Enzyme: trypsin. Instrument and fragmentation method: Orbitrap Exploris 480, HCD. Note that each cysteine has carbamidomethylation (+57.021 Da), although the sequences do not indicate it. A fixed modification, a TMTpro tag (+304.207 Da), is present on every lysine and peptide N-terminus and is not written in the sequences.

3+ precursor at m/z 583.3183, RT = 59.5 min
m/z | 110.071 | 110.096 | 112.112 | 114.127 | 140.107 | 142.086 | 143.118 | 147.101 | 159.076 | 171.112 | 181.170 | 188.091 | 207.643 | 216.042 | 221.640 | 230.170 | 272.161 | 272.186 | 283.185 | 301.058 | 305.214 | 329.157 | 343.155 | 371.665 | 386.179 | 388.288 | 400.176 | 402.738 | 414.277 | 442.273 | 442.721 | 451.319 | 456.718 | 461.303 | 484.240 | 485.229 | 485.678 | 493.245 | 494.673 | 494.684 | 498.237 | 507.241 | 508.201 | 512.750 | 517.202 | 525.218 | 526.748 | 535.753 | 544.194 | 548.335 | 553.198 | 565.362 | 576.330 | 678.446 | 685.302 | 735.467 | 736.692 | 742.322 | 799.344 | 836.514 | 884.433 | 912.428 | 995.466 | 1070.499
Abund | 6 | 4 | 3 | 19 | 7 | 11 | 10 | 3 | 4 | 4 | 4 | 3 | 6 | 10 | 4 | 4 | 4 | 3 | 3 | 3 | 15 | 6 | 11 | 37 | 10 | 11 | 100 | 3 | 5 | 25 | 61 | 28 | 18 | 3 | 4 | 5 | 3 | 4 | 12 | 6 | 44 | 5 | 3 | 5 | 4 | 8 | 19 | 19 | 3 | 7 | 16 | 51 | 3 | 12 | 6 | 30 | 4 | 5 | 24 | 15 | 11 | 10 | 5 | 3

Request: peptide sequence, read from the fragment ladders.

The precursor ion (m/z 583.3183, charge 3+) has a neutral mass of 1746.933 Da.

Start at 19.018 (water plus a proton) and follow the y series from the C-terminus:
y1 451.319: +432.301 = K(+304.21)
y2 565.362: +114.043 = N
y3 678.446: +113.084 = L/I
y4 735.467: +57.021 = G
y5 836.514: +101.047 = T
End of the y ladder to MH+: 911.43 = a gap, left open

b series (read from the N-terminus; start 1.007, a proton):
b1 442.273: +441.266 = H with the terminal +304.21
b2 685.302: +243.029 = Y(+79.97)
b3 742.322: +57.020 = G
b4 799.344: +57.022 = G
b5 912.428: +113.084 = L/I
b7 1070.499: +158.071 = a gap that fits A + S, or G + T (order open)
From the final b ion to the whole peptide (MH+ minus water): 659.43 = a gap, left open

Record: peptide HY[Phospho]GGLTGLNK, matched; mass 1746.932 Da, calculated. Telling L from I takes more than these masses.

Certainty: secure
Peak assignments:
m/z 110.071: H immonium
m/z 143.118: GL-CO internal
m/z 159.076: TG internal
m/z 171.112: GL internal
m/z 216.042: Y(ph) immonium
m/z 221.640: b1²⁺
m/z 272.161: GLT internal
m/z 283.185: y2²⁺
m/z 301.058: Y[Phospho]G internal
m/z 305.214: cleaved tag
m/z 343.155: b2²⁺
m/z 371.665: b3²⁺
m/z 400.176: b4²⁺
m/z 414.277: a1
m/z 442.273: b1
m/z 451.319: y1
m/z 456.718: b5²⁺
m/z 498.237: b6-H2O²⁺
m/z 507.241: b6²⁺
m/z 526.748: b7-H2O²⁺
m/z 535.753: b7²⁺
m/z 548.335: y2-NH3
m/z 565.362: y2
m/z 678.446: y3
m/z 685.302: b2
m/z 735.467: y4
m/z 742.322: b3
m/z 799.344: b4
m/z 836.514: y5
m/z 884.433: a5
m/z 912.428: b5
m/z 995.466: b6-H2O
m/z 1070.499: b7